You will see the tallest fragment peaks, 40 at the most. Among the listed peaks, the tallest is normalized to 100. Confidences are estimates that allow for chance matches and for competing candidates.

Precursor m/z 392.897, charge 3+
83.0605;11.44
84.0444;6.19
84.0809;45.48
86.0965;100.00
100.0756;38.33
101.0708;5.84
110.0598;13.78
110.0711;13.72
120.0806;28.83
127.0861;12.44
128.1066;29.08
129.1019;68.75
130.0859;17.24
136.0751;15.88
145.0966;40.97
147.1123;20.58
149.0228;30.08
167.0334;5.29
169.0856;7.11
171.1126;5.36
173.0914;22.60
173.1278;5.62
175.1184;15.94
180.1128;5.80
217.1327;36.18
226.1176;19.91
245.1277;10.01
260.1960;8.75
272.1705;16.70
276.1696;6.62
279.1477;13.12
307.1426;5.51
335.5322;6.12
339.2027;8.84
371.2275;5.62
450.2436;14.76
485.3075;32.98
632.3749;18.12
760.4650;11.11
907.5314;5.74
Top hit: ATPFKFPQLK
Conf.: near certain
Other candidates: none close
Modified residues: none | Formula: C58H89N13O13 | Monoisotopic mass: 1175.6703 Da | Matched intensity: 69% | Residues the ladder does not order: A1-T2, P7-Q8
Peak identities: 84.0444 -> imm(Q-NH3), 84.0809 -> imm(K-NH3), 86.0965 -> imm(L/I), 101.0708 -> imm(Q), 120.0806 -> imm(F), 129.1019 -> y1-H2O, 130.0859 -> y1-NH3, 145.0966 -> a2, 147.1123 -> y1, 173.0914 -> b2, 217.1327 -> int(PF-CO), 226.1176 -> int(PQ), 245.1277 -> int(PF), 260.1960 -> y2, 276.1696 -> int(FK), 335.5322 -> y8+++, 339.2027 -> int(PQL), 371.2275 -> y3-NH3, 450.2436 -> b8-H2O++, 485.3075 -> y4, 632.3749 -> y5, 760.4650 -> y6, 907.5314 -> y7

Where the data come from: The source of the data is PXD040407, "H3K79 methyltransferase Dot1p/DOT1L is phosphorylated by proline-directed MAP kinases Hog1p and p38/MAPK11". The sample comes from Saccharomyces cerevisiae. The sample: material: purified Dot1p protein (gel band). The sample was digested using trypsin. Measurements were performed with Q Exactive HF as the instrument.